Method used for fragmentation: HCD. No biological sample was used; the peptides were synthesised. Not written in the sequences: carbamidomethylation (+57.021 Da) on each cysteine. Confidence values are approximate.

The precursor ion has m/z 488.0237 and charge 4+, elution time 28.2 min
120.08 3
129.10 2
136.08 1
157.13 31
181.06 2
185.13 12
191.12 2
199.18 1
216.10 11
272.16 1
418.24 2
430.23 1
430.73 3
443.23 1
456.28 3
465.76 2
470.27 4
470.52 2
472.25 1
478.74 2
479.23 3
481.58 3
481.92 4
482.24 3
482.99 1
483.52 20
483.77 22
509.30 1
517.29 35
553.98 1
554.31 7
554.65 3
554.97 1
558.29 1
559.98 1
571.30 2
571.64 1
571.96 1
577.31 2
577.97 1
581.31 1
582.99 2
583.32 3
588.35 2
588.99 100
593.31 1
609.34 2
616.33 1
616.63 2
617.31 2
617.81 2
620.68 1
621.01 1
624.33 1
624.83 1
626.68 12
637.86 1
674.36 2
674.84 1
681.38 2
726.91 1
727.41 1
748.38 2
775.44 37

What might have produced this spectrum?
#1 ALSQPGGKILVHCAVGVSR: confident

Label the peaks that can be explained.
mz,ion
157.13,a2
185.13,b2
216.10,int SQ
272.16,b3
418.24,y4
443.23,y8++
483.52,parent-H2O++++
483.77,parent-NH3++++
517.29,y15+++
559.98,y16+++
588.99,y17+++
626.68,y18+++
726.91,y14++
727.41,y14++ 13C
748.38,y7
775.44,y15++

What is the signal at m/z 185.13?
Identity of m/z 185.13: b2 - the first 2 residues (AL), charge 1+.

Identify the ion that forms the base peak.
Ion y17+++ is the peak at m/z 588.99: the last 17 residues (SQPGGKILVHCAVGVSR), charge 3+.

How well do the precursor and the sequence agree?
Error in ppm: -1.0 (calculated m/z 488.0242).